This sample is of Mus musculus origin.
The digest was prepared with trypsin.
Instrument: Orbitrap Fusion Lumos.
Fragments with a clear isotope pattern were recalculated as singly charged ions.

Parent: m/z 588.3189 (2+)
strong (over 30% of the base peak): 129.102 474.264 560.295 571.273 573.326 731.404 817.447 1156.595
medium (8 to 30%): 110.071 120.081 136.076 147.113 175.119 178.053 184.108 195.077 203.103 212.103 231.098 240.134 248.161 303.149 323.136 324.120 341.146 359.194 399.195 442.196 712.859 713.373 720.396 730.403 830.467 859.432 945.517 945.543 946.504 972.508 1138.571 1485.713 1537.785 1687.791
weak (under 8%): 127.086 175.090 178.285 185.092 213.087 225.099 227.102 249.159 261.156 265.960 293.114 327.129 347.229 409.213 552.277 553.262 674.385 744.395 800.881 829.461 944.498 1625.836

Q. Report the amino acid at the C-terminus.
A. Lysine, K.

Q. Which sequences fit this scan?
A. TEKPFPESLK
Reliability: 99%

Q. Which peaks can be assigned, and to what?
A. 120.08 (immonium F) | 129.10 (y1-18) | 147.11 (y1) | 203.10 (a2) | 213.09 (b2-18) | 231.10 (b2) | 347.23 (y3) | 359.19 (b3) | 573.33 (y5) | 720.40 (y6) | 817.45 (y7) | 945.54 (y8)

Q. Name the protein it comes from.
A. Histone-lysine N-methyltransferase NSD2 (Nsd2, Q8BVE8), residues 1338 to 1347.

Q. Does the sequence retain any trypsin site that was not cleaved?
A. Zero.

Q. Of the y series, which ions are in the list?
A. y1, y3, y5, y6, y7 and y8.

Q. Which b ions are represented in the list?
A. b2 and b3.